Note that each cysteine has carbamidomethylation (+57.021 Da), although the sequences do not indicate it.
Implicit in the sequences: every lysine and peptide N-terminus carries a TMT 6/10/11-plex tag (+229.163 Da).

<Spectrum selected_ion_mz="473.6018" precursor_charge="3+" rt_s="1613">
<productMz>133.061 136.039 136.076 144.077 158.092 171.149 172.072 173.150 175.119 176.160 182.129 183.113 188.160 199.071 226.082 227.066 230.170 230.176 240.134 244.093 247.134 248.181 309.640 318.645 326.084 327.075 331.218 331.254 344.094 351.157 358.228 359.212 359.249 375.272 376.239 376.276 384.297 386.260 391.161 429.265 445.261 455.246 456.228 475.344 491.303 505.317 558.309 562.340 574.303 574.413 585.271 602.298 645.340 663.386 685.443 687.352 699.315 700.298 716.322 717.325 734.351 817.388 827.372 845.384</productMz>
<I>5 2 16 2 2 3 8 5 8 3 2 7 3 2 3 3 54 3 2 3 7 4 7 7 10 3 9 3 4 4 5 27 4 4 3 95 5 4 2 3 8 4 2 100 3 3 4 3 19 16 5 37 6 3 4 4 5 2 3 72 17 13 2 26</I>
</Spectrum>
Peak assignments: y1+ at 376.28 | y2+ at 475.34 | y3+ at 574.41 | b1+ at 359.21 | b3+ at 602.30 | b4+ at 717.33 | b5+ at 845.38 | y1-NH3+ at 359.25 | y4-NH3+ at 685.44 | b2-H2O+ at 455.25 | b2-NH3+ at 456.23 | b3-NH3+ at 585.27 | b4-H2O+ at 699.32 | b4-NH3+ at 700.30 | b5-H2O+ at 827.37 | a1+ at 331.22 | a2+ at 445.26 | a3+ at 574.30 | a5+ at 817.39 | internal NE-H2O at 226.08 | internal NE at 244.09 | intact tag at 230.17
Candidate peptides: {"ENEDQVVK": "secure"}
Mods: only the fixed ones
Precursor error: +1.2 ppm
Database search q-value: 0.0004
Species: Homo sapiens
Precursor neutral mass: 1417.784 Da
Order taken from the database: N2-E3

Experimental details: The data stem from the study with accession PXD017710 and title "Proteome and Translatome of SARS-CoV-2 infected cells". The sample was taken from Homo sapiens. Sample conditions: run type: fraction series; material: cells; fraction: 1. The proteins were cleaved with trypsin. Recorded with HCD fragmentation (instrument: Q Exactive HF).